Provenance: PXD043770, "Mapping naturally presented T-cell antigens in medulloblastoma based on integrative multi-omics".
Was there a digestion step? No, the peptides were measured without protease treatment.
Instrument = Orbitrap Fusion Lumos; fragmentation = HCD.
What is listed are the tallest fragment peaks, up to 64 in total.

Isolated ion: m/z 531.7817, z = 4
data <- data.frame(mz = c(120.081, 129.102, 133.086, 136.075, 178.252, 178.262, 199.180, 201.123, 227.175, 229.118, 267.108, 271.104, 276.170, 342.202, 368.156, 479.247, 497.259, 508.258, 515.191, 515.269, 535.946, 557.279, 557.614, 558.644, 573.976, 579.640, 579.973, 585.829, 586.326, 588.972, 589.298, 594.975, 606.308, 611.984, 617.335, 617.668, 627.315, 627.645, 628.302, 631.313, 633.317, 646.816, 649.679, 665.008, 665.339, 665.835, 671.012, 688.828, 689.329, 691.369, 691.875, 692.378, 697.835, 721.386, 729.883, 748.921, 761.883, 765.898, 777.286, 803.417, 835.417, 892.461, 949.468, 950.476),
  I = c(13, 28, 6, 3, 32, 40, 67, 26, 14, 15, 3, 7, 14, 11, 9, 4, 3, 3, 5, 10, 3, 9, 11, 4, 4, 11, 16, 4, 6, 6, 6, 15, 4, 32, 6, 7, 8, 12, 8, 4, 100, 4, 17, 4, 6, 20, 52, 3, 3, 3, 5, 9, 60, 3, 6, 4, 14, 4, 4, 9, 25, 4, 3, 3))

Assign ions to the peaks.
y2 +HD (271.10) | y3 +P (368.16) | y4 +M[Oxidation] (515.19) | y6 +FD (777.29) | y11 2+ (697.84) | y12 2+ +K (761.88) | y12 3+ (508.26) | y13 2+ +F (835.42) | y13 3+ (557.28) | y14 3+ +I (594.98) | y15 2+ +D (949.47) | y15 3+ (633.32) | y16 3+ +I (671.01) | b2 +II (227.18) | b3 +D (342.20) | b14 3+ (586.33) | y11-CH4SO 2+ (665.84) | y11-H2O 2+ (688.83) | y12-CH4SO 2+ (729.88) | y13-CH4SO 2+ (803.42) | a2 (199.18) | internal ID-CO (201.12) | internal ID (229.12) | internal FK (276.17) | imm. F (120.08) | y13 3+ 13C (557.61) | y11-H2O 2+ 13C (689.33)

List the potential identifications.
IIDIFKPVRKHFDM[Oxidation]PHD
Confidence in the match: firm